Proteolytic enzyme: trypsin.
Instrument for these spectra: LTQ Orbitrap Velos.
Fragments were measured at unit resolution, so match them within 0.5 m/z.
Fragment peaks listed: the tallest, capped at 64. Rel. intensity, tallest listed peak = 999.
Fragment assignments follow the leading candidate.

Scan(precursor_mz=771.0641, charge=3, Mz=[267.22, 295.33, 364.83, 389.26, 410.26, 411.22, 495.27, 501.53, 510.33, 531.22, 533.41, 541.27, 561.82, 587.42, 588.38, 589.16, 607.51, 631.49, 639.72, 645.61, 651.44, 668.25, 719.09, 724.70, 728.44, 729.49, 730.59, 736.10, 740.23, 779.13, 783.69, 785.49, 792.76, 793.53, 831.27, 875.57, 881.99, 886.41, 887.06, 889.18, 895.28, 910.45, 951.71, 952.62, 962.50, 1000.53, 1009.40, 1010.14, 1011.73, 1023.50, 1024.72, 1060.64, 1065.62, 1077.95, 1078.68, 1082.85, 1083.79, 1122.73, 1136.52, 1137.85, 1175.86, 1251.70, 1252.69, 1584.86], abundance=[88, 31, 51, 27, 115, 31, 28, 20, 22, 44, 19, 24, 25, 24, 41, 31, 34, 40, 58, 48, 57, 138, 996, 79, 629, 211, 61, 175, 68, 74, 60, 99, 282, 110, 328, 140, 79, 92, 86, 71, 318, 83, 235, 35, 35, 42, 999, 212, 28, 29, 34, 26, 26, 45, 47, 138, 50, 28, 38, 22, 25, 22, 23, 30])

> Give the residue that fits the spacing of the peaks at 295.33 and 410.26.
The observed gap, 114.93, agrees with the residue mass of aspartate (D), 115.03.

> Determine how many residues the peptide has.
Residue count: 19.

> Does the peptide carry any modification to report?
Yes. To report: carbamidomethylation on K11.

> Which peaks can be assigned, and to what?
- 267.22: a2
- 295.33: b2
- 364.83: y7++
- 389.26: y4
- 410.26: b3
- 411.22: b3 isotope
- 495.27: a4
- 588.38: y10++
- 631.49: y6
- 651.44: b5
- 719.09: b11++
- 728.44: y7
- 729.49: y7 isotope
- 792.76: b12++
- 831.27: y14++
- 875.57: y8
- 886.41: y15-H2O++ or y15-NH3++
- 895.28: y15++
- 910.45: b7
- 951.71: y16++
- 1009.40: y17++
- 1010.14: b17-H2O++
- 1023.50: b8
- 1060.64: y9
- 1082.85: y18++
- 1136.52: b9
- 1251.70: b10

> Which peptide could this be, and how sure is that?
* FFDLQMQLLDK(cam)FPIEGGQK - 0.85

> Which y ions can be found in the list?
y4, y6, y7, y8, y9, y10, y14, y15, y16, y17 and y18.

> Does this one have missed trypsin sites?
Missed cleavages: none.